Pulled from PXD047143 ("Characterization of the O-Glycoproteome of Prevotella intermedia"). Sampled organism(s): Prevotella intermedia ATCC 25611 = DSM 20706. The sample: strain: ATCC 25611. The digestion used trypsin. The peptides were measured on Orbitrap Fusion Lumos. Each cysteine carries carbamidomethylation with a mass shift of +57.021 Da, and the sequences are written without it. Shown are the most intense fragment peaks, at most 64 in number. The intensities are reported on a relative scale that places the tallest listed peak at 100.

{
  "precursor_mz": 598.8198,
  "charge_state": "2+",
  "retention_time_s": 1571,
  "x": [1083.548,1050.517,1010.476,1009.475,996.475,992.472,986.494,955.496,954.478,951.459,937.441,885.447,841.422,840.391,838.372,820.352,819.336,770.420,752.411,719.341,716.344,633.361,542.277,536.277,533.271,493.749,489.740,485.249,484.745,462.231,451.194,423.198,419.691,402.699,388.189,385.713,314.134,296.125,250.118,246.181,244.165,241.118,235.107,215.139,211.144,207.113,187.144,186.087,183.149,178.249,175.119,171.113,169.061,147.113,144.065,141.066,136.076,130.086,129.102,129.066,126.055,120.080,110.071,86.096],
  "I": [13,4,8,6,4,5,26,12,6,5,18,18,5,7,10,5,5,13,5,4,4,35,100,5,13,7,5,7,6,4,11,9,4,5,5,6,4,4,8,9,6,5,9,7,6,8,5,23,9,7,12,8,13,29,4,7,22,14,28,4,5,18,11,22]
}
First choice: IPTDHPE[Methyl]FVK
Confidence: 0.85
Modified residues: methylation on E7
Precursor error: +1.1 ppm
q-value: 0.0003
From protein: succinate dehydrogenase (sdhA, A0A0S3UKA6)
Protein positions: 489-498
Measured neutral mass: 1195.625 Da
Residues the ladder does not order: P6-E7
Peaks accounted for: 147.113 (y1+ +K), 246.181 (y2+ +V), 633.361 (y5+ +PE[Methyl]F), 770.420 (y6+ +H), 385.713 (y6++), 885.447 (y7+ +D), 986.494 (y8+ +T), 493.749 (y8++), 1083.548 (y9+ +P), 542.277 (y9++), 211.144 (b2+ +IP), 402.699 (b7++), 951.459 (b8+ +F), 1050.517 (b9+ +V), 129.102 (y1-H2O+), 130.086 (y1-NH3+), 752.411 (y6-H2O+), 484.745 (y8-H2O++), 533.271 (y9-H2O++), 183.149 (a2+), 241.118 (int. PE[Methyl]), 296.125 (int. PTD-H2O), 314.134 (int. PTD), 388.189 (int. PE[Methyl]F), 451.194 (int. PTDH), 86.096 (L/I immonium), 110.071 (H immonium), 120.080 (F immonium), 485.249 (y8-H2O++ isotope)